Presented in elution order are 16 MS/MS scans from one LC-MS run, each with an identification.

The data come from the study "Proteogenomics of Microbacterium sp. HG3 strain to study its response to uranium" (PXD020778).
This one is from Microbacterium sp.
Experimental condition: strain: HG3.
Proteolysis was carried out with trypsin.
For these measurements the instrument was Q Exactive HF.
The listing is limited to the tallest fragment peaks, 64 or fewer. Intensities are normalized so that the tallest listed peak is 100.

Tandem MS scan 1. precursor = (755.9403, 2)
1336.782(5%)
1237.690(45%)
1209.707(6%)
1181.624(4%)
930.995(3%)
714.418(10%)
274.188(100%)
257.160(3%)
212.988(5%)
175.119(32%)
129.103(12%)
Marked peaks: 175.119 -> y1 +R, 274.188 -> y2 +V, 714.418 -> y6, 1237.690 -> b11, 257.160 -> y2-17, 1181.624 -> y10-17
Match: KALDNVRPTLEVR - highly likely, 90%
Modified residues: none | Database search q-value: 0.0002 | Protein match: 30S ribosomal protein S7 (rpsG, A0ACD4B4C4)

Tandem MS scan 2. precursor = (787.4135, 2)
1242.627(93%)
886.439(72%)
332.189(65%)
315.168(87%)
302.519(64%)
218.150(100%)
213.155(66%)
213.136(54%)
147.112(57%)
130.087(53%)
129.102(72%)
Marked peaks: 147.112 -> y1 +K, 218.150 -> y2 +A, 332.189 -> y3 +N, 1242.627 -> b12, 129.102 -> y1-18, 130.087 -> y1-17, 315.168 -> y3-17
Match: AREALESELTAANAK - highly likely, 90%
Modified residues: none | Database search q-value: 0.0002

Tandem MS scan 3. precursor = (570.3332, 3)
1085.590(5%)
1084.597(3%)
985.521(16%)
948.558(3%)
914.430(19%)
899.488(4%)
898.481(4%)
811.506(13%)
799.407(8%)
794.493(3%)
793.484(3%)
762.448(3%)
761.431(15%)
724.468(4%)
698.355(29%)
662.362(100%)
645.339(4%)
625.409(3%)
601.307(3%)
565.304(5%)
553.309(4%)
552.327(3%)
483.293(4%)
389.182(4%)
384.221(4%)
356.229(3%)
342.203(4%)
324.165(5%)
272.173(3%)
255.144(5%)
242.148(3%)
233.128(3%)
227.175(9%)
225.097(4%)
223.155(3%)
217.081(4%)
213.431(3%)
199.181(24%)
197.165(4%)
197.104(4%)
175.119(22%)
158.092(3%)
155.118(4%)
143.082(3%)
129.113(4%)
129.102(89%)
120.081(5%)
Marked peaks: 175.119 -> y1 +R, 565.304 -> y5, 662.362 -> y6 +P, 761.431 -> y7 +V, 898.481 -> y8 +H, 985.521 -> y9 +S, 1084.597 -> y10 +V, 625.409 -> b7, 724.468 -> b8 +V, 811.506 -> b9 +S, 948.558 -> b10 +H, 158.092 -> y1-17, 645.339 -> y6-17, 793.484 -> b9-18, 794.493 -> b9-17, 143.082 -> int AA, 197.104 -> int SH-28, 225.097 -> int SH, 242.148 -> int AGL, 324.165 -> int VSH, 389.182 -> int PYGA, 129.113 -> R immonium, 899.488 -> y8 isotope
Match: KLAAAGLVSHVPYGAVR - highly likely, 90%
Modified residues: none | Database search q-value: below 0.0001

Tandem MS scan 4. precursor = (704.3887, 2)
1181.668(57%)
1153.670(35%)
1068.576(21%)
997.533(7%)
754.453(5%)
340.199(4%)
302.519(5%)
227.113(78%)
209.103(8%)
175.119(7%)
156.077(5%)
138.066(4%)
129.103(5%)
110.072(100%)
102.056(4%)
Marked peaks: 227.113 -> y2 +HA, 340.199 -> y3 +L, 754.453 -> b8, 997.533 -> b10 +NE, 1068.576 -> b11 +A, 1181.668 -> b12 +L, 209.103 -> y2-18, 1153.670 -> a12, 102.056 -> E immonium, 110.072 -> H immonium
Match: RAGVGVTLNEALHA - highly likely, 90%
Modified residues: none | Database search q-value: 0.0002

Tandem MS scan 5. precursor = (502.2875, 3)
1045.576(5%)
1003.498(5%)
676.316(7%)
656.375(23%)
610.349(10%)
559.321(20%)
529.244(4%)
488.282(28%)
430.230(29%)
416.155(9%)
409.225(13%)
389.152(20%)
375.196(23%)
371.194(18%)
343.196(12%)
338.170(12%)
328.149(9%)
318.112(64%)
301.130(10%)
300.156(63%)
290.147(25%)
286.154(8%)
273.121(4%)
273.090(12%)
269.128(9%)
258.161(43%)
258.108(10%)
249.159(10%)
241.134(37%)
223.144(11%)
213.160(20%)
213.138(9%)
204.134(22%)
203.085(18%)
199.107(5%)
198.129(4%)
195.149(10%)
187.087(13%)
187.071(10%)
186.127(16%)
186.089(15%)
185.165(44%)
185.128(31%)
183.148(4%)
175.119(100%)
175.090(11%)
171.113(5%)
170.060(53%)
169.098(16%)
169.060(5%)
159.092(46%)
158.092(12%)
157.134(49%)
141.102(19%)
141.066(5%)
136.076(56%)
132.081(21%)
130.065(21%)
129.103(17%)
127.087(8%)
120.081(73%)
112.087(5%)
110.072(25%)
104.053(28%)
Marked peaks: 175.119 -> y1 +R, 409.225 -> y3 +PH, 610.349 -> y10(2+), 286.154 -> b2 +WV, 158.092 -> y1-17, 258.161 -> a2, 110.072 -> H immonium, 112.087 -> R-17 immonium, 159.092 -> W immonium
Match: WVLELGLREPHR - highly likely, 85%
Modified residues: none | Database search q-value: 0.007
Likely also present: IDYHFATPALAER, charge 3, m/z 501.92; its peaks: 375.196 -> y3, 488.282 -> y4, 529.244 -> b4, 559.321 -> y5, 656.375 -> y6

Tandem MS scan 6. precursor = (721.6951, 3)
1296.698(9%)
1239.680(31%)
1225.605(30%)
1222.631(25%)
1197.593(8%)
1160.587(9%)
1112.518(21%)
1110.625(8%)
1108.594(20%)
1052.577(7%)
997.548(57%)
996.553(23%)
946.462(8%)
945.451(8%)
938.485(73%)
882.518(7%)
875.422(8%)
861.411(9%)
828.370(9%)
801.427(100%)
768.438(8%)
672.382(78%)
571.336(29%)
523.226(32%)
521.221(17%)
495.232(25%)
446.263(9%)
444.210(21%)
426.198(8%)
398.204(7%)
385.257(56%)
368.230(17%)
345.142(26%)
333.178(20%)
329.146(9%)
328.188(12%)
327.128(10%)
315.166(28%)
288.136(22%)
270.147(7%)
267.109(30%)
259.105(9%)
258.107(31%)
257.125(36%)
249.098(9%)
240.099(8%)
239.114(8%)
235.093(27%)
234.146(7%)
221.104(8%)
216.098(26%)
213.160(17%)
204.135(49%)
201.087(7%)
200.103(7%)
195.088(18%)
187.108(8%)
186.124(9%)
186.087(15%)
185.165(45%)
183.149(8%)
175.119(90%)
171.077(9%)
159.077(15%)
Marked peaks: 175.119 -> y1 +R, 385.257 -> y3 +PI, 571.336 -> y4 +W, 672.382 -> y5 +T, 801.427 -> y6 +E, 938.485 -> y7 +H, 1108.594 -> y9 +GL, 1222.631 -> y10 +N, 257.125 -> b3 +GAQ, 523.226 -> b5 +EH, 828.370 -> b8 +GTF, 1112.518 -> b11 +ING, 1225.605 -> b12 +L, 368.230 -> y3-17, 239.114 -> b3-18, 240.099 -> b3-17, 495.232 -> a5, 159.077 -> int GT, 195.088 -> int HG, 200.103 -> int AQ, 249.098 -> int EH-18, 258.107 -> int QE, 267.109 -> int EH, 288.136 -> int TW, 329.146 -> int AQE
Match: GAQEHGTFINGLHETWPIR - almost certain, 99%
Modified residues: none | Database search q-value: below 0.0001
Likely also present: RANALLELDIEGK, charge 2, m/z 721.40; its peaks: 204.135 -> y2, 333.178 -> y3, 446.263 -> y4, 768.438 -> b7, 996.553 -> b9

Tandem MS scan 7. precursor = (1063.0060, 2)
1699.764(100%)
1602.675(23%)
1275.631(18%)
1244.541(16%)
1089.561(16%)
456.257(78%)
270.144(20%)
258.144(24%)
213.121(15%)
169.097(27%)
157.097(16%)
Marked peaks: 456.257 -> y4, 1089.561 -> y9, 1275.631 -> y11 +AD, 1699.764 -> y15, 157.097 -> b2 +GV, 258.144 -> b3 +T, 169.097 -> int PA, 270.144 -> int TPA
Match: GVTPAPPDDADEVIYEPSPR - highly likely, 90%
Modified residues: none | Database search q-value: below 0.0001

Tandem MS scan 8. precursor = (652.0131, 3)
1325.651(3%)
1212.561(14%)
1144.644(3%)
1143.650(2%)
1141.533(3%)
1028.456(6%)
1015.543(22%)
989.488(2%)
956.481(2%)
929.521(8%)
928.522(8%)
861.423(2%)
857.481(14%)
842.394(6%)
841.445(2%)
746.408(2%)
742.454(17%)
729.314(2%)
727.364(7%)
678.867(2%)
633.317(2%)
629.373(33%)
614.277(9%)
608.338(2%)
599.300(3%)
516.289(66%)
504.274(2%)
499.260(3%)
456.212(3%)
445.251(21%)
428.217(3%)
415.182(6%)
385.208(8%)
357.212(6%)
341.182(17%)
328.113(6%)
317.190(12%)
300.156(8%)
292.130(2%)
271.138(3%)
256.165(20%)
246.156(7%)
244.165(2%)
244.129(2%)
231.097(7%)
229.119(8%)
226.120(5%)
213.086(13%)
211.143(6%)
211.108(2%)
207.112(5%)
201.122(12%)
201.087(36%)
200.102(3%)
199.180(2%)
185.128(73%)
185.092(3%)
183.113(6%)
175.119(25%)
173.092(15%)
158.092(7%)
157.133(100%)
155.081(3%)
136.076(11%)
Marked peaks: 175.119 -> y1 +R, 246.156 -> y2 +A, 317.190 -> y3 +A, 445.251 -> y4 +Q, 516.289 -> y5 +A, 629.373 -> y6 +L, 742.454 -> y7 +L, 857.481 -> y8 +D, 928.522 -> y9 +A, 1015.543 -> y10 +S, 1143.650 -> y11 +K, 185.128 -> b2 +AL, 256.165 -> b3 +A, 385.208 -> b4 +E, 599.300 -> b6 +VD, 1212.561 -> b12, 1325.651 -> b13 +L, 158.092 -> y1-17, 428.217 -> y4-17, 499.260 -> y5-17, 727.364 -> y14-17(2+), 157.133 -> a2, 357.212 -> a4, 173.092 -> int AE-28, 185.092 -> int DP-28, 200.102 -> int AQ, 201.087 -> int AE, 201.122 -> int EV-28, 211.108 -> int EV-18, 213.086 -> int DP, 229.119 -> int EV, 244.129 -> int DK, 271.138 -> int AQA, 300.156 -> int AEV, 328.113 -> int DPD, 341.182 -> int PDK, 415.182 -> int AEVD, 456.212 -> int DPDK, 614.277 -> int PDKSAD, 929.521 -> y9 isotope, 1144.644 -> y11 isotope
Match: ALAEVDPDKSADLLAQAAR - almost certain, 99%
Modified residues: none | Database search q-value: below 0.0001

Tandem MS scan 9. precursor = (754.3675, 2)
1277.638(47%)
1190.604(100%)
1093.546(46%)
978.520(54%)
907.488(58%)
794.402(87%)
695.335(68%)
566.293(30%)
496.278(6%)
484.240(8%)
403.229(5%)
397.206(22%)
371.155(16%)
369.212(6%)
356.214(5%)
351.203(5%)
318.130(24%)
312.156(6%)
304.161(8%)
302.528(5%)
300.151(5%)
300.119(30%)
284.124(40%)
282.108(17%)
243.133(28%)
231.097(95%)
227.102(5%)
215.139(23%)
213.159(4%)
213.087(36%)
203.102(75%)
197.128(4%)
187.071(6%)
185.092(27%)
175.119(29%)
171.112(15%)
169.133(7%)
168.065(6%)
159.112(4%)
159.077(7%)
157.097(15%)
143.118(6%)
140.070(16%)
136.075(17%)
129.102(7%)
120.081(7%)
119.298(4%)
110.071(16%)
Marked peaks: 175.119 -> y1 +R, 304.161 -> y2 +E, 403.229 -> y3 +V, 566.293 -> y4 +Y, 695.335 -> y5 +E, 794.402 -> y6 +V, 907.488 -> y7 +L, 978.520 -> y8 +A, 1093.546 -> y9 +D, 1190.604 -> y10 +P, 1277.638 -> y11 +S, 231.097 -> b2 +TE, 318.130 -> b3 +S, 213.087 -> b2-18, 300.119 -> b3-18, 203.102 -> a2, 157.097 -> int SP-28, 159.077 -> int DA-28, 185.092 -> int SP, 187.071 -> int DA, 213.159 -> int LV, 284.124 -> int PDA, 371.155 -> int SPDA, 397.206 -> int PDAL, 496.278 -> int PDALV, 136.075 -> Y immonium
Match: TESPDALVEYVER - almost certain, 99%
Modified residues: none | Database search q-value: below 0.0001 | Protein match: Cell division protein FtsK (MLI01_16240, A0A4Y4B7H6)

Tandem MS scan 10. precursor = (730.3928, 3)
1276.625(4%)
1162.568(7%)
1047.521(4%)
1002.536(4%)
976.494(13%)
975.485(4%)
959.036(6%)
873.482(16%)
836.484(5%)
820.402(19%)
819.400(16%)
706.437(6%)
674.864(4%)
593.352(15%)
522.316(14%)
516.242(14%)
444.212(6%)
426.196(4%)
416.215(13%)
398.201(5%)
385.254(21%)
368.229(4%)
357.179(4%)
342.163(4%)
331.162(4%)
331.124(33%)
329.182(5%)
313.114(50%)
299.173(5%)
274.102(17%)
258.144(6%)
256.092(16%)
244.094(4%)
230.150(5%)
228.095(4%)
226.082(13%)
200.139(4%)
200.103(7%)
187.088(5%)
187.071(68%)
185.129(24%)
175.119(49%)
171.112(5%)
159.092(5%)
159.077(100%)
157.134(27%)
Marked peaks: 175.119 -> y1 +R, 385.254 -> y3 +PL, 522.316 -> y4 +H, 593.352 -> y5 +A, 706.437 -> y6 +I, 674.864 -> y11(2+), 873.482 -> y15(2+), 187.071 -> b2 +DA, 274.102 -> b3 +S, 331.124 -> b4 +G, 444.212 -> b5 +I, 368.229 -> y3-17, 256.092 -> b3-18, 313.114 -> b4-18, 426.196 -> b5-18, 159.077 -> a2, 416.215 -> a5, 157.134 -> int IA-28, 171.112 -> int GI, 185.129 -> int IA, 200.103 -> int AQ, 258.144 -> int SGI, 299.173 -> int AQV, 329.182 -> int ASGI
Match: DASGIAQVVIRDEEIAHPLR - almost certain, 99%
Modified residues: none | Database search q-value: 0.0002 | Protein match: Aspartate--tRNA ligase (aspS, A0ACD4B8C9)

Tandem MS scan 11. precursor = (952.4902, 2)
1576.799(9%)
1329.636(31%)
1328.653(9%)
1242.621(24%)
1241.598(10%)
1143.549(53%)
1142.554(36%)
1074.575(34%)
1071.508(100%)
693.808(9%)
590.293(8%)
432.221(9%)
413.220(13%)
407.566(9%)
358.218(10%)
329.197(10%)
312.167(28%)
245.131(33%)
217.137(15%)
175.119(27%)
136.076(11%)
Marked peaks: 175.119 -> y1 +R, 432.221 -> y4 +GAE, 1071.508 -> y11, 1142.554 -> y12 +A, 1241.598 -> y13 +V, 1328.653 -> y14 +S, 245.131 -> b2 +ML, 358.218 -> b3 +I, 1074.575 -> b11, 217.137 -> a2
Match: MLIAFSVAPSGTPAEGAER - highly likely, 90%
Modified residues: none | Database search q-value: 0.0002

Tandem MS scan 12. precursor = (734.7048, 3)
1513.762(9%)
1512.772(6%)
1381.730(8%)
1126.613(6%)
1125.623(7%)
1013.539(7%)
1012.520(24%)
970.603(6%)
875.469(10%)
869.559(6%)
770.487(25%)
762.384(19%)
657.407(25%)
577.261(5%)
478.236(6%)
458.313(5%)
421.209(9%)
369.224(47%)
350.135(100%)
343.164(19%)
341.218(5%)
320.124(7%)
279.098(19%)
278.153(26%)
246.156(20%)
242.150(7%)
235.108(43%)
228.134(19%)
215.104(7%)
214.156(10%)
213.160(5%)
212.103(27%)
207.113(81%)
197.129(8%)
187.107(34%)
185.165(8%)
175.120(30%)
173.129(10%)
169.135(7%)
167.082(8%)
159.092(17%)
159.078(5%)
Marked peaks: 278.153 -> y2 +MK, 478.236 -> y4 +AE, 762.384 -> y7 +GNI, 875.469 -> y8 +L, 1012.520 -> y9 +H, 1125.623 -> y10 +L, 1381.730 -> y14, 1512.772 -> y15 +M, 235.108 -> b2 +AY, 350.135 -> b3 +D, 577.261 -> b5 +VQ, 207.113 -> a2, 187.107 -> int DV-28, 214.156 -> int QI-28, 215.104 -> int DV, 228.134 -> int VQ, 242.150 -> int QI, 279.098 -> int YD, 341.218 -> int VQI, 343.164 -> int DVQ
Match: AYDVQIMGGAALHLGNIAEMK - almost certain, 99%
Modified residues: none | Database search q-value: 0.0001 | Protein match: Protein translocase subunit SecA (secA, A0AAJ5V9M0)

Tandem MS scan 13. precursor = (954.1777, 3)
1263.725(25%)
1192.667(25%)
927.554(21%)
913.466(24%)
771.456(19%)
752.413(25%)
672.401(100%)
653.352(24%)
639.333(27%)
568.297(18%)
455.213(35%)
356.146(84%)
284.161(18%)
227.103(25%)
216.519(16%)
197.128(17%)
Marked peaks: 672.401 -> y6, 927.554 -> y9 +GVV, 1192.667 -> y11 +HQ, 1263.725 -> y12 +A, 197.128 -> b2 +VP, 455.213 -> b4 +EE, 568.297 -> b5 +I, 639.333 -> b6 +A, 752.413 -> b7 +L, 227.103 -> int PE, 356.146 -> int PEE, 653.352 -> int PEEIAL
Match: VPEEIALIGFDDVAQAHQGVVPLTSVR - highly likely, 90%
Modified residues: none | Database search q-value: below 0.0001

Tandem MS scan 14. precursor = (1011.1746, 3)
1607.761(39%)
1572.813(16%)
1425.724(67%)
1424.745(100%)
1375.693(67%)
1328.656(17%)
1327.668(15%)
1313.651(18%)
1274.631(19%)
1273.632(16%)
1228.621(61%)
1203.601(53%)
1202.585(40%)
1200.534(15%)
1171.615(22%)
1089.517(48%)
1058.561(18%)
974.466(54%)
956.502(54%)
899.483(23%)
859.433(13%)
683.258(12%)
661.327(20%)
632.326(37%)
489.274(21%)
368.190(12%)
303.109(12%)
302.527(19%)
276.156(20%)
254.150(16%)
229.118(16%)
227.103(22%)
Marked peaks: 276.156 -> y2 +EK, 632.326 -> y5 +DQI, 899.483 -> y8 +PAV, 956.502 -> y9 +G, 1171.615 -> y11 +NT, 1228.621 -> y12 +G, 1327.668 -> y13 +V, 1424.745 -> y14 +P, 859.433 -> b8, 974.466 -> b9 +D, 1200.534 -> b11 +PE, 1313.651 -> b12 +L, 1607.761 -> b14 +FF, 227.103 -> b2-17, 368.190 -> b4-18, 254.150 -> int PVG
Match: DKAAC[Carbamidomethyl]LTVDPELFFPVGNTGPAVDQIEK - highly likely, 90%
Modified residues: carbamidomethylation on C5 | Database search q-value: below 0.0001

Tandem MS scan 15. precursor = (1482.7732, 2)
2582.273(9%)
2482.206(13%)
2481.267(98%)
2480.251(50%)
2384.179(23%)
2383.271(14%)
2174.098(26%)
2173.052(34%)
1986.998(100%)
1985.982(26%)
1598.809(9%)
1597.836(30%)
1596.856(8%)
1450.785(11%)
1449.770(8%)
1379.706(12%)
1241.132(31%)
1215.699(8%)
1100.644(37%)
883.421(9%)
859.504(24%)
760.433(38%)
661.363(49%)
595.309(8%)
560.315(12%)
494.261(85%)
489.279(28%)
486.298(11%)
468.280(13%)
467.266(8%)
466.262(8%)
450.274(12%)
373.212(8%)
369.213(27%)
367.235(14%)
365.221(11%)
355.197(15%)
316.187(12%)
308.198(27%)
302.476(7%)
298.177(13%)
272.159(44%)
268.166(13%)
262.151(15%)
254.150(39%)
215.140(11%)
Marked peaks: 262.151 -> y2 +SR, 489.279 -> y5 +GAV, 560.315 -> y6 +A, 661.363 -> y7 +T, 760.433 -> y8 +V, 859.504 -> y9 +V, 1100.644 -> y11 +QI, 1449.770 -> y14 +AYD, 1596.856 -> y15 +F, 1985.982 -> y18 +PYE, 272.159 -> b3 +VAT, 486.298 -> b5 +IT, 254.150 -> b3-18, 367.235 -> b4-18, 468.280 -> b5-18, 268.166 -> int PLG, 298.177 -> int TIT-18, 308.198 -> int PPL, 316.187 -> int TIT, 365.221 -> int PPLG, 494.261 -> int PPLGE, 1450.785 -> y14 isotope
Match: VATITPPLGEPYEFAYDQIVVTAGAVSR - highly likely, 90%
Modified residues: none | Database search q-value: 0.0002

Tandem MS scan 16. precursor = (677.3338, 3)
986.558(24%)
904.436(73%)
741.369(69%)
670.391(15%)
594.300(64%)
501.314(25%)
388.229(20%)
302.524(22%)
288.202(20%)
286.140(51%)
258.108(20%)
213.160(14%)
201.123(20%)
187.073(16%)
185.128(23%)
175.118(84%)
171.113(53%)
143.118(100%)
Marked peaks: 175.118 -> y1 +R, 594.300 -> y5, 741.369 -> y6 +F, 904.436 -> y7 +Y, 171.113 -> b2 +GI, 286.140 -> b3 +D, 143.118 -> a2, 187.073 -> int DA, 258.108 -> int DAA
Match: GIDIDAAVEEIYFGQFSR - highly likely, 90%
Modified residues: none | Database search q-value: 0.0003